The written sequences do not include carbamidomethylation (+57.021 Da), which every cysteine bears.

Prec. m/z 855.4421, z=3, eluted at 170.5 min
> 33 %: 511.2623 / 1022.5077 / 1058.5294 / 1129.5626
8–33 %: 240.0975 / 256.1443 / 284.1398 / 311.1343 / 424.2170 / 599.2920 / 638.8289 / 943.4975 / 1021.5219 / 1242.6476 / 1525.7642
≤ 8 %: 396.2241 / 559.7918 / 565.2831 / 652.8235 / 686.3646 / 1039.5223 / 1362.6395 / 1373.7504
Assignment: QQAIYAHLNPWIADGSIHAVTMK (fairly high)
Error: +1.5 ppm
Explained intensity: 91%
Precursor neutral mass: 2563.304 Da
Annotation: 1129.56 is y11+; 1022.51 is b9-NH3+; 1058.53 is y10+; 511.26 is b9-H2O++; 1242.65 is y12+; 256.14 is internal PW-CO; 284.14 is internal PW; 311.13 is b3-NH3+; 424.22 is b4-NH3+; 943.50 is y9+; 1021.52 is b9-H2O+; 1525.76 is y14+; 240.10 is b2-NH3+; 565.28 is y11++; 686.36 is y6+; 559.79 is b10-H2O++; 652.82 is b11-H2O++; 1039.52 is b9+

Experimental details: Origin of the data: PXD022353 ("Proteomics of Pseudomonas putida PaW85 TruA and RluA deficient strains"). The analysed material came from Pseudomonas putida KT2440. Digest: trypsin. Measurements were performed with LTQ Orbitrap XL as the instrument.